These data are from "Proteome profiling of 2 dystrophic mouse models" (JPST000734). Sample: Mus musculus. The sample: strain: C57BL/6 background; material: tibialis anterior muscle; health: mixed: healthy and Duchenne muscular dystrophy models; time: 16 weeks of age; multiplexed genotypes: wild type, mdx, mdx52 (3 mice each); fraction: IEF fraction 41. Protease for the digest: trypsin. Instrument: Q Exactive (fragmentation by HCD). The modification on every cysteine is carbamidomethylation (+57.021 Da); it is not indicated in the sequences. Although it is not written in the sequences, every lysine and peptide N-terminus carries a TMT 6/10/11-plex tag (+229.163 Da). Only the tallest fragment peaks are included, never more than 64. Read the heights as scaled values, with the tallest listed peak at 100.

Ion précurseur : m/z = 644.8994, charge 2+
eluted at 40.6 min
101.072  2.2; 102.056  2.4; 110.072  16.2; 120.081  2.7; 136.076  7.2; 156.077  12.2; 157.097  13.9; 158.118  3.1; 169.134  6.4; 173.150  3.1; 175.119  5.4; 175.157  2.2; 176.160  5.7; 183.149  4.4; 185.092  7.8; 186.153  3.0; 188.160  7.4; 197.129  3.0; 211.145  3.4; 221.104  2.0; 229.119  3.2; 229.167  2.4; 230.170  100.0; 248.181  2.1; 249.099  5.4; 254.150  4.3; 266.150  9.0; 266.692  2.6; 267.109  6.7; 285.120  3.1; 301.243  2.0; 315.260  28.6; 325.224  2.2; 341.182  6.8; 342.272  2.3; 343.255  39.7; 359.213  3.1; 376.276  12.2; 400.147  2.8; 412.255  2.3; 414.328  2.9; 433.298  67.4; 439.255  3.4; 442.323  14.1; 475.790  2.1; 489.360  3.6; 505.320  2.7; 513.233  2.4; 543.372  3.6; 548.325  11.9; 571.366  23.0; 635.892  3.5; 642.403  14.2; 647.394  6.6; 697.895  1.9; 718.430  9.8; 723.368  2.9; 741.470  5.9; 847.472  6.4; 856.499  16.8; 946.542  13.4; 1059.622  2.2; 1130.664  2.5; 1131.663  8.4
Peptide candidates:
1. IVEAVDGK	uncertain
2. LVEAVDGK	uncertain
Labelled peaks, assuming the first:
101.072  2.2 (n/a); 102.056  2.4 (imm E); 110.072  16.2 (n/a); 120.081  2.7 (n/a); 136.076  7.2 (n/a); 156.077  12.2 (n/a); 157.097  13.9 (n/a); 158.118  3.1 (n/a); 169.134  6.4 (n/a); 173.150  3.1 (n/a); 175.119  5.4 (n/a); 175.157  2.2 (n/a); 176.160  5.7 (n/a); 183.149  4.4 (n/a); 185.092  7.8 (n/a); 186.153  3.0 (n/a); 188.160  7.4 (n/a); 197.129  3.0 (n/a); 211.145  3.4 (n/a); 221.104  2.0 (n/a); 229.119  3.2 (int(VE)); 229.167  2.4 (n/a); 230.170  100.0 (whole tag); 248.181  2.1 (n/a); 249.099  5.4 (n/a); 254.150  4.3 (n/a); 266.150  9.0 (n/a); 266.692  2.6 (n/a); 267.109  6.7 (n/a); 285.120  3.1 (n/a); 301.243  2.0 (n/a); 315.260  28.6 (a1); 325.224  2.2 (n/a); 341.182  6.8 (n/a); 342.272  2.3 (n/a); 343.255  39.7 (b1); 359.213  3.1 (n/a); 376.276  12.2 (y1); 400.147  2.8 (n/a); 412.255  2.3 (n/a); 414.328  2.9 (a2); 433.298  67.4 (y2); 439.255  3.4 (n/a); 442.323  14.1 (b2); 475.790  2.1 (n/a); 489.360  3.6 (n/a); 505.320  2.7 (n/a); 513.233  2.4 (n/a); 543.372  3.6 (a3); 548.325  11.9 (y3); 571.366  23.0 (b3); 635.892  3.5 (precursor-H2O^2); 642.403  14.2 (b4); 647.394  6.6 (y4); 697.895  1.9 (n/a); 718.430  9.8 (y5); 723.368  2.9 (n/a); 741.470  5.9 (b5); 847.472  6.4 (y6); 856.499  16.8 (b6); 946.542  13.4 (y7); 1059.622  2.2 (n/a); 1130.664  2.5 (n/a); 1131.663  8.4 (n/a)